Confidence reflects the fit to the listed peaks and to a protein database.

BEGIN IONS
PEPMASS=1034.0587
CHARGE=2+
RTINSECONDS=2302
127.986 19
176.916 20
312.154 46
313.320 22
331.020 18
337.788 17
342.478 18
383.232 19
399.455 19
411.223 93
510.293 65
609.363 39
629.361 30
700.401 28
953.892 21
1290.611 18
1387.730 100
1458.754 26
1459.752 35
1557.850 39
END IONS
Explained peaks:
629.361: y6
700.401: y7
1387.730: y13
1458.754: y14
1557.850: y15
312.154: b3
411.223: b4
510.293: b5
609.363: b6
383.232: a4
1459.752: y14 isotope
Peptide: PVDVVVAPEFKADAPATNVK (90%)
Elemental formula: C94H151N23O29 | Calculated monoisotopic mass: 2066.1048 Da | Mass error: -0.9 ppm | Matched intensity: 75% | Protein's organism: Eubacterium maltosivorans | Observed mass: 2066.103 Da | Stretches of unproven order: P1-D3, P8-D13, P15-K20

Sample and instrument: Sample from Eubacterium maltosivorans. Recorded for this sample: material: cells; medium: basal medium with 2.5 g/L peptone and 2.5 g/L yeast extract; time: late exponential phase. The digesting enzyme was trypsin. MS2 spectra: HCD, acquired on Orbitrap Exploris 480.